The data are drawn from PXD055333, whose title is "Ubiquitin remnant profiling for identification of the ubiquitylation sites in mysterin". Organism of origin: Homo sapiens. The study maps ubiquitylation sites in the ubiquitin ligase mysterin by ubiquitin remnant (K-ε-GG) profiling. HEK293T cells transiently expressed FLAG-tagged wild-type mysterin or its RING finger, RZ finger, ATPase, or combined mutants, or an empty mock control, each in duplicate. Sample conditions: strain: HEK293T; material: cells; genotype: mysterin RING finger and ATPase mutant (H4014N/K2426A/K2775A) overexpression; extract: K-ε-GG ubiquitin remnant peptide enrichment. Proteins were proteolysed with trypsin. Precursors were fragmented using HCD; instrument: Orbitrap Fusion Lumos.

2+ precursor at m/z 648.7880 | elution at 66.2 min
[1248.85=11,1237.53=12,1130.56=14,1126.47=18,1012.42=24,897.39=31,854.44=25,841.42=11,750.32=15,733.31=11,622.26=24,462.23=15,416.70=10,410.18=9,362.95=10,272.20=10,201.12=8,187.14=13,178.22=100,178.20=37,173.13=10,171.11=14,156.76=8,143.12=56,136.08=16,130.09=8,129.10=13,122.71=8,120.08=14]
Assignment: GLNDFQC(cam)WEK
How sure: 0.99
Competing matches: none
Modified residues: carbamidomethylation on C7
Calculated mass: 1295.5605 Da
Mass error: +0.8 ppm
Backbone bonds with an ion: 6 of 9
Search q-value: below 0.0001
Protein match: DNA replication complex GINS protein PSF3 (GINS3, Q9BRX5)
Position in protein: 182-191
Organism: Homo sapiens
Precursor neutral mass: 1295.561 Da
Explained peaks:
  462.23 y(3) +WEK
  622.26 y(4) +C(cam)
  750.32 y(5) +Q
  897.39 y(6) +F
  1012.42 y(7) +D
  1126.47 y(8) +N
  171.11 b(2) +GL
  129.10 y(1)-H2O
  130.09 y(1)-NH3
  143.12 a(2)
  120.08 imm. F